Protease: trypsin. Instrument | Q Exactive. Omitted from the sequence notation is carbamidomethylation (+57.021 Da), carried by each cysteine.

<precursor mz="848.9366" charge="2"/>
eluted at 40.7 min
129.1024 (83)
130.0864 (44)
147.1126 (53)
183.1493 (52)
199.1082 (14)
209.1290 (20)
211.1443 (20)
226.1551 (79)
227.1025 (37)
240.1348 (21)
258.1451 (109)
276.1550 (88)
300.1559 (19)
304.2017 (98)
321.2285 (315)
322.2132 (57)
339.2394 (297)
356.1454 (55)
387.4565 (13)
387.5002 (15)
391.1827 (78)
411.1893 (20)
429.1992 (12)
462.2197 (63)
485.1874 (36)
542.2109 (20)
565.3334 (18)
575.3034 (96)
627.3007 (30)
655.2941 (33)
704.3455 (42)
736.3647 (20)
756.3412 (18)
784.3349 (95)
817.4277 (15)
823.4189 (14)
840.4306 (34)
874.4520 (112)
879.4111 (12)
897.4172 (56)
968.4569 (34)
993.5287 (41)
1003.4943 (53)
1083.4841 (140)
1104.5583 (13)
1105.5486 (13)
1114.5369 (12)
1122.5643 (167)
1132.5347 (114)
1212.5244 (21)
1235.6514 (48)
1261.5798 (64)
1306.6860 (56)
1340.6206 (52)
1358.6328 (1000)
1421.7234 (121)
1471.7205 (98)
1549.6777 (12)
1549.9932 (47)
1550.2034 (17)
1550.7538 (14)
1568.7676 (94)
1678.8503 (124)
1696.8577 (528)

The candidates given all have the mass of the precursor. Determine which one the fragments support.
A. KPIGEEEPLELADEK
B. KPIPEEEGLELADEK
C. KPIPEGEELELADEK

It is B, KPIPEEEGLELADEK.

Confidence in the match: firm
Assignments:
* 129.1024 = y1-H2O
* 130.0864 = y1-NH3
* 147.1126 = y1
* 183.1493 = int PI-CO
* 199.1082 = int PE-CO
* 209.1290 = b2-NH3
* 211.1443 = int PI
* 226.1551 = b2
* 227.1025 = int PE
* 258.1451 = y2-H2O
* 276.1550 = y2
* 300.1559 = int EGL
* 321.2285 = b3-H2O
* 322.2132 = b3-NH3
* 339.2394 = b3
* 356.1454 = int PEE
* 391.1827 = y3
* 429.1992 = int EEGL
* 462.2197 = y4
* 485.1874 = int PEEE
* 542.2109 = int PEEEG
* 565.3334 = b5
* 575.3034 = y5
* 655.2941 = int PEEEGL
* 704.3455 = y6
* 736.3647 = y13^2
* 817.4277 = y7
* 823.4189 = b7
* 874.4520 = y8
* 993.5287 = b9
* 1003.4943 = y9
* 1104.5583 = b10-H2O
* 1105.5486 = b10-NH3
* 1122.5643 = b10
* 1132.5347 = y10
* 1235.6514 = b11
* 1261.5798 = y11
* 1306.6860 = b12
* 1340.6206 = y12-H2O
* 1358.6328 = y12
* 1421.7234 = b13
* 1471.7205 = y13
* 1550.7538 = b14
* 1568.7676 = y14
* 1696.8577 = precursor